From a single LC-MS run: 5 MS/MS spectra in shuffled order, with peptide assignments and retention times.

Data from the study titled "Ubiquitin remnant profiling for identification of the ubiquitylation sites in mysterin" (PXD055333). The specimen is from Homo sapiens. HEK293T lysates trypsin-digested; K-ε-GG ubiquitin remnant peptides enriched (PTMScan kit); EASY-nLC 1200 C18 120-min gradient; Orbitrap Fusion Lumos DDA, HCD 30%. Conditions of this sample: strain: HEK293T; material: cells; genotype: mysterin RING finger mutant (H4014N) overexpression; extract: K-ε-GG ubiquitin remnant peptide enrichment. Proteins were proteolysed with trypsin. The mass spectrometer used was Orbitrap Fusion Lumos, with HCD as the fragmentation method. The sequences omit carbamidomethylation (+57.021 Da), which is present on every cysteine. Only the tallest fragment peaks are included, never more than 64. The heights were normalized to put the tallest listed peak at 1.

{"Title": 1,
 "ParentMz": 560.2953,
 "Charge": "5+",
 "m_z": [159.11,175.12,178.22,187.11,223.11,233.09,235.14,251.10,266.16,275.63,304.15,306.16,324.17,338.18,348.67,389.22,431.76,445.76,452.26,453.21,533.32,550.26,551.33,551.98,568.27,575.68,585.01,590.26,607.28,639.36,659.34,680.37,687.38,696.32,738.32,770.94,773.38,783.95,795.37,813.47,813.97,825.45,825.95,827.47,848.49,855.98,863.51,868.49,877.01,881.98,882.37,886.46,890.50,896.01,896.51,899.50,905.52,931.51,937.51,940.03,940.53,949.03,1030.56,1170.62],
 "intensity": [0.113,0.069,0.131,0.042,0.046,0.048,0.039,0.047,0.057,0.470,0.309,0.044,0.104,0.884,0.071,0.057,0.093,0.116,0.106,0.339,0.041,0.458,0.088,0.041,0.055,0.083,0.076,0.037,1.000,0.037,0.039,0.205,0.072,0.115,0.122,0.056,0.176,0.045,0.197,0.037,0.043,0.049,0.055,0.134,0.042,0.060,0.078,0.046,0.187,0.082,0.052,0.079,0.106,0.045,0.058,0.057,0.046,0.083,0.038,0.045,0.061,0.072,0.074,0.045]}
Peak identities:
175.12,y_1 +R
338.18,y_2 +Y
453.21,y_3 +D
550.26,y_4 +P
275.63,y_4++
607.28,y_5 +G
304.15,y_5++
738.32,y_6 +M
882.37,y_8 +SG
187.11,b_2 +SV
324.17,b_3 +H
452.26,b_4 +K
551.33,b_5 +V
680.37,b_6 +E
389.22,b_7++ +P
890.50,b_8 +I
445.76,b_8++
770.94,b_13++
827.47,b_14++ +L
551.98,b_14+++
877.01,b_15++ +V
585.01,b_15+++
639.36,b_16+++ +Y
1030.56,b_18++ +SG
687.38,b_18+++
590.26,y_5-NH3
306.16,b_3-H2O
533.32,b_5-H2O
868.49,b_15-NH3++
159.11,a_2
223.11,int YS-CO
233.09,int YS-H2O
251.10,int YS
266.16,int HK
Match: SVHKVEPITK[+114.0429]HIGLVYSGMGPDYR 99%
Elution time: 61.0 minutes

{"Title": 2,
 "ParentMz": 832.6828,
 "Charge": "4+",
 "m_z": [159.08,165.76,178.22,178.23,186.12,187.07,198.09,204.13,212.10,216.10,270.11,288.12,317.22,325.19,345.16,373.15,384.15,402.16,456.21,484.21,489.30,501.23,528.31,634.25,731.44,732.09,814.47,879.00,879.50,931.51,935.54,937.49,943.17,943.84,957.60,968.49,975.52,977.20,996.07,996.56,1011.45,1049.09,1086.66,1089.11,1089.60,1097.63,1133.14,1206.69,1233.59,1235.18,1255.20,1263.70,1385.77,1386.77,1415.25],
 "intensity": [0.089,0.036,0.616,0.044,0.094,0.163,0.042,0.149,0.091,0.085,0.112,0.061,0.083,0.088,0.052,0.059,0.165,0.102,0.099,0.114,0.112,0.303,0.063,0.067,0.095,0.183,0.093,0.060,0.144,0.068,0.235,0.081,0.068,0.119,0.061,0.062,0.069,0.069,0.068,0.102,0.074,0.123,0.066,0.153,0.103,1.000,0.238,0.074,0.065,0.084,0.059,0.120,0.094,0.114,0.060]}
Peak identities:
204.13,y_2 +GK
317.22,y_3 +I
489.30,y_5 +TA
731.44,y_6 +K[+114.0429]
957.60,y_8 +LL
1086.66,y_9 +E
814.47,y_14++
879.00,y_15++ +E
935.54,y_16++ +L
1049.09,y_18++ +NI
1097.63,y_19++ +P
732.09,y_19+++
1133.14,y_20++ +A
1206.69,y_21++ +F
1235.18,y_22++ +G
1263.70,y_23++ +G
943.17,y_26+++ +GDE
187.07,b_2 +DA
288.12,b_3 +T
402.16,b_4 +N
501.23,b_5 +V
186.12,y_2-H2O
1089.11,y_19-NH3++
1255.20,y_23-NH3++
270.11,b_3-H2O
384.15,b_4-H2O
484.21,b_5-NH3
1233.59,b_24-H2O++
159.08,a_2
198.09,int TN-H2O
212.10,int PN
216.10,int TN
325.19,int PNI
528.31,int LK[+114.0429]TA
Match: DATNVGDEGGFAPNILENKEGLELLK[+114.0429]TAIGK 99%
Elution time: 95.6 minutes

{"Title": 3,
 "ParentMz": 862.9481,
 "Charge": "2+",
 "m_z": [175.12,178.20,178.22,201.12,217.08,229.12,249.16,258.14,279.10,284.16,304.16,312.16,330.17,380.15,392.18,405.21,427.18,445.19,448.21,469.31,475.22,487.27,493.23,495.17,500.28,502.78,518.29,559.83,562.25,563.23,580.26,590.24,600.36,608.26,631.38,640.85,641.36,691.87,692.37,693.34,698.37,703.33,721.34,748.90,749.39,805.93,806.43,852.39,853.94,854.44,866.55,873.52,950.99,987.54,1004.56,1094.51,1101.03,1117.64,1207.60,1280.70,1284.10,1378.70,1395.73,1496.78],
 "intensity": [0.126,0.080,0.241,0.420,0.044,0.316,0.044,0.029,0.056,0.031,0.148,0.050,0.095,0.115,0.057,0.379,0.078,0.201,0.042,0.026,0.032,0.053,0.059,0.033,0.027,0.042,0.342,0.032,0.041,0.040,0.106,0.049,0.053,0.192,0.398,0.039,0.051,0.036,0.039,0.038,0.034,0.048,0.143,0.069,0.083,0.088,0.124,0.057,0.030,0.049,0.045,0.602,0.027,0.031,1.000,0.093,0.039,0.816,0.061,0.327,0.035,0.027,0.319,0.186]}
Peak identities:
175.12,y_1 +R
304.16,y_2 +E
405.21,y_3 +T
518.29,y_4 +L
631.38,y_5 +I
873.52,y_6 +K[+114.0429]
1004.56,y_7 +M
502.78,y_7++
1117.64,y_8 +L
1280.70,y_9 +Y
640.85,y_9++
1395.73,y_10 +D
698.37,y_10++
1496.78,y_11 +T
748.90,y_11++
229.12,b_2 +DL
330.17,b_3 +T
445.19,b_4 +D
608.26,b_5 +Y
721.34,b_6 +L
852.39,b_7 +M
1094.51,b_8 +K[+114.0429]
1207.60,b_9 +I
500.28,y_4-H2O
987.54,y_7-NH3
1378.70,y_10-NH3
312.16,b_3-H2O
427.18,b_4-H2O
703.33,b_6-H2O
201.12,a_2
580.26,a_5
693.34,a_6
853.94,prec-H2O++
854.44,prec-NH3++
217.08,int TD
279.10,int DY
380.15,int TDY
392.18,int DYL
469.31,int K[+114.0429]IL
487.27,int LMK[+114.0429]
493.23,int LTDY
600.36,int LMK[+114.0429]I
641.36,y_9++ 13C
749.39,y_11++ 13C
Match: DLTDYLMK[+114.0429]ILTER 99%
Elution time: 107.5 minutes

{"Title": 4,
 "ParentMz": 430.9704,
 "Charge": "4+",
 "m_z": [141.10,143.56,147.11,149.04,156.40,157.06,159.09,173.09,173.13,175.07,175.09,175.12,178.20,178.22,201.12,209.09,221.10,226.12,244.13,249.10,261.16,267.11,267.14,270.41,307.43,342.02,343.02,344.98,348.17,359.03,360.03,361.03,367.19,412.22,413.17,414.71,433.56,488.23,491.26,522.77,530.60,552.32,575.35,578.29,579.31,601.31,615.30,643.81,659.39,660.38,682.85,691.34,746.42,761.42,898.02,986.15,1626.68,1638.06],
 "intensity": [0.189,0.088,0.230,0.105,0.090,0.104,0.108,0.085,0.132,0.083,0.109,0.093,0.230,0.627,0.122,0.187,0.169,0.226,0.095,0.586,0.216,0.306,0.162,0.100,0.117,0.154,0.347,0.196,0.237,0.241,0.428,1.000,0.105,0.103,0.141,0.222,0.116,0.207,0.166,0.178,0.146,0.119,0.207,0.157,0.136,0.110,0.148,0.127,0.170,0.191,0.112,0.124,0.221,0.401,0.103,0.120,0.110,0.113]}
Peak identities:
147.11,y_1 +K
261.16,y_2 +N
491.26,y_4 +MV
691.34,y_6 +AE
414.71,y_7++ +H
267.11,b_2 +EH
244.13,y_2-NH3
249.10,b_2-H2O
348.17,b_3-H2O
159.09,immonium W
Match: EHVK[+114.0429]WVHAEMVNK 99%
Elution time: 44.1 minutes

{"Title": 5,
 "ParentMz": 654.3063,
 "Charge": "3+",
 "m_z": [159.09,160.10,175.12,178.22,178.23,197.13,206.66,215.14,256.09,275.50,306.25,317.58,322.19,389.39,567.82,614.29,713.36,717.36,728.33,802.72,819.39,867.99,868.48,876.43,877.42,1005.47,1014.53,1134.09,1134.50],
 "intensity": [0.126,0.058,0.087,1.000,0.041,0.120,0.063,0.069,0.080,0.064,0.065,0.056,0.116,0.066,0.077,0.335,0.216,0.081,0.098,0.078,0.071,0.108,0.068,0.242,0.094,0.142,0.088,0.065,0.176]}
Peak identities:
175.12,y_1 +R
322.19,y_2 +F
614.29,y_4 +YE
713.36,y_5 +V
876.43,y_6 +Y
1005.47,y_7 +E
1134.50,y_8 +E
728.33,b_6
Match: NDAK[+114.0429]NAVEEYVYEFR 99%
Elution time: 76.5 minutes